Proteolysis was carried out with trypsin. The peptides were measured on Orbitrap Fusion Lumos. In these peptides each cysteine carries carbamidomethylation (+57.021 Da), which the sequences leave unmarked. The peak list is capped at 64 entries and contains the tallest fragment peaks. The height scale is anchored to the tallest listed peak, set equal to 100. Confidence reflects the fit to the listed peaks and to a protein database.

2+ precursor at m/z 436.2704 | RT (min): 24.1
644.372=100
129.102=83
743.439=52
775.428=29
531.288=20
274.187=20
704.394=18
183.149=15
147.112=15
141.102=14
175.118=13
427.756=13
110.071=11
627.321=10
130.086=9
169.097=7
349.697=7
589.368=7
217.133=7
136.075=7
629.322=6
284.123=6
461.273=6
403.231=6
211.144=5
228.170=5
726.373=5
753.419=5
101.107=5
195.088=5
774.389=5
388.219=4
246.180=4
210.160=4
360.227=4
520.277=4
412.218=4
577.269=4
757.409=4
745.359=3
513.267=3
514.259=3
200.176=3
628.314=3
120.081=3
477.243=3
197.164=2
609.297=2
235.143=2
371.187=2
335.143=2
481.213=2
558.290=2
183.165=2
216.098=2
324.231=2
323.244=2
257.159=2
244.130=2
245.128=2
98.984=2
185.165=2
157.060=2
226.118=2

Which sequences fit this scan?
KVLQEVR
Match confidence: 99%

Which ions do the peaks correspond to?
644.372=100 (y5+)
129.102=83 (?)
743.439=52 (y6+)
775.428=29 (?)
531.288=20 (y4+)
274.187=20 (y2+)
704.394=18 (?)
183.149=15 (?)
147.112=15 (?)
141.102=14 (?)
175.118=13 (y1+)
427.756=13 (parent-NH3++)
110.071=11 (?)
627.321=10 (?)
130.086=9 (?)
169.097=7 (?)
349.697=7 (?)
589.368=7 (?)
217.133=7 (?)
136.075=7 (?)
629.322=6 (?)
284.123=6 (?)
461.273=6 (?)
403.231=6 (y3+)
211.144=5 (b2-NH3+)
228.170=5 (b2+)
726.373=5 (?)
753.419=5 (?)
101.107=5 (a1+)
195.088=5 (?)
774.389=5 (?)
388.219=4 (?)
246.180=4 (?)
210.160=4 (b2-H2O+)
360.227=4 (?)
520.277=4 (?)
412.218=4 (?)
577.269=4 (?)
757.409=4 (?)
745.359=3 (?)
513.267=3 (?)
514.259=3 (y4-NH3+)
200.176=3 (a2+)
628.314=3 (?)
120.081=3 (?)
477.243=3 (?)
197.164=2 (?)
609.297=2 (?)
235.143=2 (?)
371.187=2 (?)
335.143=2 (?)
481.213=2 (?)
558.290=2 (?)
183.165=2 (?)
216.098=2 (?)
324.231=2 (b3-NH3+)
323.244=2 (b3-H2O+)
257.159=2 (y2-NH3+)
244.130=2 (?)
245.128=2 (?)
98.984=2 (?)
185.165=2 (?)
157.060=2 (?)
226.118=2 (?)

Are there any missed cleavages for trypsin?
1 (after K1).

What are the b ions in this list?
b2.

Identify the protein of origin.
Thiol S-methyltransferase TMT1B (TMT1B, Q6UX53), residues 155 to 161.

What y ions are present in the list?
y1, y2, y3, y4, y5 and y6.